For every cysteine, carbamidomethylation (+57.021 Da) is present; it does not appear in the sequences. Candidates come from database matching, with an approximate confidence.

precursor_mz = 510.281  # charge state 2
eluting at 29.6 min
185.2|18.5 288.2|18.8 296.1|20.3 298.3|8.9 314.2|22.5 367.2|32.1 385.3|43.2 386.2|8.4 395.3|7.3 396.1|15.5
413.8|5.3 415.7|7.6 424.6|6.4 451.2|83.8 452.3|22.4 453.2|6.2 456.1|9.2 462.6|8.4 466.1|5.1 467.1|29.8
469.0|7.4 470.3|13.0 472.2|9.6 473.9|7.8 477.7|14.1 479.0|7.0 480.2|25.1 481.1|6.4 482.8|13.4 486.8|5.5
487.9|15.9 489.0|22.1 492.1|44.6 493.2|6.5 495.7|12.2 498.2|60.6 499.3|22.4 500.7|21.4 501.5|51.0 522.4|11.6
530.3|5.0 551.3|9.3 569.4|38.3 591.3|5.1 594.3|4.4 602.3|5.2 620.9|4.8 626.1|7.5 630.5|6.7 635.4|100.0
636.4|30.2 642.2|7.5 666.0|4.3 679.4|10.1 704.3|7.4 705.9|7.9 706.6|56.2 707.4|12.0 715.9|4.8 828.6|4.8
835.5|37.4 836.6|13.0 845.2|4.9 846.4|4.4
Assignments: y2 +LR at 288.2, y3 +Y at 451.2, y4 +A at 522.4, y5 +L at 635.4, y6 +A at 706.6, y7 +E at 835.5, y8^2 +P at 467.1, b2 +SP at 185.2, b3 +E at 314.2, b4 +A at 385.3, b5 +L at 498.2, b6 +A at 569.4, b3-18 at 296.1, b6-18 at 551.3, a5 at 470.3, p-18^2 at 501.5, b4 isotope at 386.2, y3 isotope at 452.3, b5 isotope at 499.3, y5 isotope at 636.4, y6 isotope at 707.4, y7 isotope at 836.6
Likeliest peptide: SPEALAYLR
Match confidence: 99%
Modifications: none; Theoretical neutral mass: 1018.5447 Da; Cleavages seen: 7 of 8; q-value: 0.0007; Protein: Mitogen-activated protein kinase (Tb06.28P18.710, Q585N3); Measured neutral mass: 1018.547 Da

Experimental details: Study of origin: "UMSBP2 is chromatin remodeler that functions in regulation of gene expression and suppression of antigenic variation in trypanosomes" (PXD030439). Sample species: Trypanosoma brucei. Recorded for this sample: material: cell lysate; treatment: affinity pull-down with TbUMSBP2 bait; extract: high-salt eluate, SDS-PAGE gel band, tryptic digest. Proteolysis: trypsin. Instrument and fragmentation method: LTQ Orbitrap, CID. MS2 resolution: low (0.5 m/z tolerance).